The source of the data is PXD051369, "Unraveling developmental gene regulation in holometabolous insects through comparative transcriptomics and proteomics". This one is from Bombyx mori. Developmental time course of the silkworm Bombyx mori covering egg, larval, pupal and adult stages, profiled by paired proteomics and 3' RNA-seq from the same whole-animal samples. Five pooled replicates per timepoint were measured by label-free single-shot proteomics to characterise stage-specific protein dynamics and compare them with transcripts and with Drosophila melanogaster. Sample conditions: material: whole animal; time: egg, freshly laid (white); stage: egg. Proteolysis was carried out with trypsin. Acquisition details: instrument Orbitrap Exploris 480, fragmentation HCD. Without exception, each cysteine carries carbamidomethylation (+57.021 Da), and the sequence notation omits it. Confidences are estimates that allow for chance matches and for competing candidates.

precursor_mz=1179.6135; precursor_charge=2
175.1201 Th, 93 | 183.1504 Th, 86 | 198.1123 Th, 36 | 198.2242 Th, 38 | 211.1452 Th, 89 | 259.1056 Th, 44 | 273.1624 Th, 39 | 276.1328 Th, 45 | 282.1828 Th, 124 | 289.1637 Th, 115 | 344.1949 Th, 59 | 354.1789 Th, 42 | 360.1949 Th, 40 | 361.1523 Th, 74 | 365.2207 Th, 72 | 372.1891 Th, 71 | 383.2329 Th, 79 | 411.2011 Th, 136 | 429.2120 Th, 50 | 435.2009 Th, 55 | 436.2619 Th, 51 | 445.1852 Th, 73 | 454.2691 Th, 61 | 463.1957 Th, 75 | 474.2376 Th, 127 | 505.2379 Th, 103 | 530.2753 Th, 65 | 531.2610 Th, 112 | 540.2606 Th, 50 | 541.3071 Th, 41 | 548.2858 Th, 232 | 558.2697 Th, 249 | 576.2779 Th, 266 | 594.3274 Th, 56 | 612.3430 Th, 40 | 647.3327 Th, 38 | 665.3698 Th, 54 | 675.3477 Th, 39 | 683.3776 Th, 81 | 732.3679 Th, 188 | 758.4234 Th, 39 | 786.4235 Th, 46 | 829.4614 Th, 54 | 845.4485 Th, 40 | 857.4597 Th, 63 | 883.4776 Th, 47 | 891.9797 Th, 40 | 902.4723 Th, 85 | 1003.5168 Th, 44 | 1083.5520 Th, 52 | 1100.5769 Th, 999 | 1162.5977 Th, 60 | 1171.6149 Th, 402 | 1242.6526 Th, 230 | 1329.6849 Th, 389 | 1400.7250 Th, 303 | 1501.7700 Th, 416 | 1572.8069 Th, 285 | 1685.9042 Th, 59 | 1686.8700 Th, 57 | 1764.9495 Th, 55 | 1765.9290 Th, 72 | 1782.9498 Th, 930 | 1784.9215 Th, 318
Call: GFSGGGLPVATASAAPTGLGIASENR - 90%
Molecular formula: C101H164N30O35; Theoretical neutral mass: 2357.1975 Da; Intensity explained: 30%; Backbone bonds with an ion: 7 of 25; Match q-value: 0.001
Fragment assignments:
175.1201,y1
259.1056,internal-SGGG
289.1637,y2
435.2009,a6
445.1852,b6-H2O
463.1957,b6
505.2379,y4
548.2858,a7
558.2697,b7-H2O
576.2779,b7
883.4776,y19-NH3++
891.9797,y19++
1685.9042,y18
1764.9495,b21-H2O
1765.9290,y19-NH3
1782.9498,b21